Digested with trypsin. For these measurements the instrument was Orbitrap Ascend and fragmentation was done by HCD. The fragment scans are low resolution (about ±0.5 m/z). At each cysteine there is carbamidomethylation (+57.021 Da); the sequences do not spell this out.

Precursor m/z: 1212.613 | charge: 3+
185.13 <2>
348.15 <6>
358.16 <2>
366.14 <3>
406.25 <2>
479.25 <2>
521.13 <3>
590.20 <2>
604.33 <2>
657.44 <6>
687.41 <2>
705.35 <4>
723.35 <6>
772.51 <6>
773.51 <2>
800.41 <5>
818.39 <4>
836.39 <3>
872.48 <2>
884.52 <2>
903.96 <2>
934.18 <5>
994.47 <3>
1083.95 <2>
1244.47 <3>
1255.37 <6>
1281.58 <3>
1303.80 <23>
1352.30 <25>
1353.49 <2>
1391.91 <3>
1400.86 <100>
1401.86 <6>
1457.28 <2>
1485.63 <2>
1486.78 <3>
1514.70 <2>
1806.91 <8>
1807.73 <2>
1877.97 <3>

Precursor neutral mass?
The calculation (m/z − 1.00728) × 3 returns 3634.817 Da.

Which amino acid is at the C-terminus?
The residue is arginine (R).

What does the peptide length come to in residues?
The peptide has 31 residues.

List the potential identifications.
TTYLEDLPPPPEYELAPSK(+8.01)LEEEVDDVFLIR(+10.01)
Reliability: almost certain

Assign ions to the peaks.
657.44 y5; 772.51 y6 +D; 687.41 y11^2; 1486.78 y12 +L; 1806.91 y15 +PSK(+8.01); 1877.97 y16 +A; 1255.37 y21^2; 1303.80 y22^2 +P; 1352.30 y23^2 +P; 1400.86 y24^2 +P; 934.18 y24^3; 1457.28 y25^2 +L; 1514.70 y26^2 +D; 366.14 b3 +TTY; 479.25 b4 +L; 723.35 b6 +ED; 836.39 b7 +L; 1391.91 y24-H2O^2; 348.15 b3-H2O; 590.20 b5-H2O; 705.35 b6-H2O; 818.39 b7-H2O; 773.51 y6 13C; 1807.73 y15 13C

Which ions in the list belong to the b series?
b3, b4, b6 and b7.

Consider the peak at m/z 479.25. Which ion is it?
You are looking at b4 at m/z 479.25, which corresponds to the first 4 residues (TTYL), charge 1+.

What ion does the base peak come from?
For m/z 1400.86, the assignment is y24^2: the last 24 residues (PPPPEYELAPSKLEEEVDDVFLIR), charge 2+.

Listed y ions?
y5, y6, y11, y12, y15, y16, y21, y22, y23, y24, y25 and y26.